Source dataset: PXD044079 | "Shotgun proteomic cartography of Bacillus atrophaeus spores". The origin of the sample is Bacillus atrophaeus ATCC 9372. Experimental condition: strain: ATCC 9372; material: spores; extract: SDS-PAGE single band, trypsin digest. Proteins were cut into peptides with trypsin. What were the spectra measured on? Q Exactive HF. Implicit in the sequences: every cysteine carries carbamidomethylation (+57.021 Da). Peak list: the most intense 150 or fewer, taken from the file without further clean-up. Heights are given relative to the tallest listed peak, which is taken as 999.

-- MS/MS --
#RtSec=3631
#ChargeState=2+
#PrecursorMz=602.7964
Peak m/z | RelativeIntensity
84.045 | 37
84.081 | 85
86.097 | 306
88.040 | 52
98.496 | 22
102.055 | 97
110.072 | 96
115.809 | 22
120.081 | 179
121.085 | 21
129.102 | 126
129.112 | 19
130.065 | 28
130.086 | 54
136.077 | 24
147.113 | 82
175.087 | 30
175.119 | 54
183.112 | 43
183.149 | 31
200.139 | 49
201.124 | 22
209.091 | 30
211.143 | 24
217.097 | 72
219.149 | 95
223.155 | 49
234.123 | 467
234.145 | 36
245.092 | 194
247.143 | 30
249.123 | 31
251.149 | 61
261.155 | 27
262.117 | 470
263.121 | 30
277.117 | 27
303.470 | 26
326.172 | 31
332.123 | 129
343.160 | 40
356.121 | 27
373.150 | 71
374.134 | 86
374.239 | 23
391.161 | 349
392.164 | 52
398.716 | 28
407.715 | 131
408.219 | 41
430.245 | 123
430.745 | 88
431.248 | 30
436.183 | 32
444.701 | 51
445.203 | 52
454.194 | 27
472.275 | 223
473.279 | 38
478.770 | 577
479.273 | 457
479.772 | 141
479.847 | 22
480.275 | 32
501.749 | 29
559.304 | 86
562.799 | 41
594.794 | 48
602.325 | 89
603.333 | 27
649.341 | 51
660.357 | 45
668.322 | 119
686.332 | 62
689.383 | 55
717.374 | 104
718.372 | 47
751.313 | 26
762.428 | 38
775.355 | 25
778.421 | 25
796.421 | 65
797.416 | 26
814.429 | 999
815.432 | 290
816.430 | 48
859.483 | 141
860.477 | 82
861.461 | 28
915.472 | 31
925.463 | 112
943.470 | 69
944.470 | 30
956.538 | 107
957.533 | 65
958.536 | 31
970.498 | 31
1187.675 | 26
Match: NFEPGTSPLDK
Estimated confidence: 0.99
Theoretical neutral mass: 1203.5772 Da
Precursor error: +0.9 ppm
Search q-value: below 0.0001
Protein's organism: Bacillus atrophaeus
Measured neutral mass: 1203.578 Da
Stretches of unproven order: N1-F2, P8-D10
Peak assignments:
147.113  y1
472.275  y4
559.304  y5
660.357  y6
717.374  y7
814.429  y8
407.715  y8++
943.470  y9
262.117  b2
391.161  b3
129.102  y1-H2O
130.086  y1-NH3
796.421  y8-H2O
398.716  y8-H2O++
925.463  y9-H2O
245.092  b2-NH3
373.150  b3-H2O
374.134  b3-NH3
234.123  a2
183.149  internal PL-CO
211.143  internal PL
249.123  internal FE-CO
277.117  internal FE
326.172  internal PLD
343.160  internal PGTS
84.045  Imm-E-H2O
84.081  Imm-K-NH3
86.097  Imm-L/I
88.040  Imm-D
102.055  Imm-E
120.081  Imm-F
121.085  Imm-F 13C
263.121  b2 13C
392.164  b3 13C
408.219  y8++ 13C
473.279  y4 13C
718.372  y7 13C
815.432  y8 13C
816.430  y8 13C2
944.470  y9 13C